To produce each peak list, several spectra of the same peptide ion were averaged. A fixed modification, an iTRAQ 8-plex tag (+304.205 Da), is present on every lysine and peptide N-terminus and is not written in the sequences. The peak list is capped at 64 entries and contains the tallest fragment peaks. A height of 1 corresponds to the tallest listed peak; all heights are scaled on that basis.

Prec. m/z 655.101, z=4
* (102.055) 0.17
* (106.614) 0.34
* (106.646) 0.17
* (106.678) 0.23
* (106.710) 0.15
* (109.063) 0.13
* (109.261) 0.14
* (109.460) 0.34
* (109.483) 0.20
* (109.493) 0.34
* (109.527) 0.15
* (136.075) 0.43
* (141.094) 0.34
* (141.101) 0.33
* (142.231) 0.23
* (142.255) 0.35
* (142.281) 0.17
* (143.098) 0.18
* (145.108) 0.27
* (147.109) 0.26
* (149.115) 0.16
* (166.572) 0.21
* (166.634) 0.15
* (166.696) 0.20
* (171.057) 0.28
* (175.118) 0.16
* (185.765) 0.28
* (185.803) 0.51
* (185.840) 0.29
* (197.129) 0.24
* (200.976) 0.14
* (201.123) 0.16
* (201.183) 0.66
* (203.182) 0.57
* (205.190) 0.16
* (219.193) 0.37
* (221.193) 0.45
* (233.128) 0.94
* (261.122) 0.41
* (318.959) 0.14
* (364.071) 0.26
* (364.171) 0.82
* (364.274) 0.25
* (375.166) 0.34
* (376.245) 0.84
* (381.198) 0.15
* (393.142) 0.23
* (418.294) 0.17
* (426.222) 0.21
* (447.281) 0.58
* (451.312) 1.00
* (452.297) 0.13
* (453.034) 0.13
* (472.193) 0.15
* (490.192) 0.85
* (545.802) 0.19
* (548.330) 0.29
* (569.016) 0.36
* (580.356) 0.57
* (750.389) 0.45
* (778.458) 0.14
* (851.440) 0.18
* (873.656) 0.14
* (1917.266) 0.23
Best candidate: AATSDTLTAPYNDLEAVEK, good
Molecular formula: C100[13C]14H185N27[15N]2O40
Calculated mass: 2616.3744 Da
Explained intensity: 31%
Bonds covered: 7 of 18
Source protein: Glutamate-1-semialdehyde 2,1-aminomutase 1, chloroplastic (GSA1, P42799)
Residues: 220-238
Organism: Arabidopsis thaliana
Stretches of unproven order: S4-D5, L7-V17
Assigned peaks:
y1 451.312
internal PYND 490.192
b1 376.245
b2 447.281
y2 580.356
b5 750.389
imm(Y) 136.075
internal PYN 375.166
b3 548.330
internal YND 393.142
y7-NH3++ 545.802
b6 851.440
imm(E) 102.055
internal NDLE 472.193

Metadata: The biological material was derived from Arabidopsis thaliana. Fragmentation by HCD.